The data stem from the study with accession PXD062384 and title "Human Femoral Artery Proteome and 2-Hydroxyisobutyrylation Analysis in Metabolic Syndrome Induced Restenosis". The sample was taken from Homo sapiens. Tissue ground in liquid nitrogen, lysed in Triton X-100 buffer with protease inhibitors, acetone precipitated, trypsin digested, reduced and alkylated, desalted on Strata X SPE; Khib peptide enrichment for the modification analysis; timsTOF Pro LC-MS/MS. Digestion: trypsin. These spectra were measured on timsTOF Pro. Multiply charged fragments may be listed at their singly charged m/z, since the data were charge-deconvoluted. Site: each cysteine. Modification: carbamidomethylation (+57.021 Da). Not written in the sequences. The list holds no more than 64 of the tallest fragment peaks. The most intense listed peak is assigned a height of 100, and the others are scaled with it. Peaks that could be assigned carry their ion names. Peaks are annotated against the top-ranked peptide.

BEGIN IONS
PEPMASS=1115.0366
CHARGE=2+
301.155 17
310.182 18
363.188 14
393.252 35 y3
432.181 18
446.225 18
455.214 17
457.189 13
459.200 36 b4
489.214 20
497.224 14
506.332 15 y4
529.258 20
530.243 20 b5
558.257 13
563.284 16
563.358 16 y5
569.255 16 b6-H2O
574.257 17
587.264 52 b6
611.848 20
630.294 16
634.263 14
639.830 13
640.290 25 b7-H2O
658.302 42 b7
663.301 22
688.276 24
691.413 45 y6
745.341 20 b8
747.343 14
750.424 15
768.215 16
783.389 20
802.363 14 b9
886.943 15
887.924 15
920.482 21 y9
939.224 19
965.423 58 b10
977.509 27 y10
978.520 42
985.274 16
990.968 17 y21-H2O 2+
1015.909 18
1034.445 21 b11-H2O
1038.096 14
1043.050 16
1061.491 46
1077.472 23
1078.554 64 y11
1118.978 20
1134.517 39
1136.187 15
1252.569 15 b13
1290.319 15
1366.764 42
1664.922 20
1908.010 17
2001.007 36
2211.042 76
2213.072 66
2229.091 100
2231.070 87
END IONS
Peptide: TEVEAGASGYSVTGGGDQGIFVK 99%
Theoretical neutral mass: 2228.0597 Da
Intensity explained: 33%
Cleavages seen: 14 of 22
Source protein: Protein AHNAK2 (AHNAK2, Q8IVF2)
Species: Homo sapiens
Order taken from the database: T1-E4, S11-V12, G15-D17, F21-K23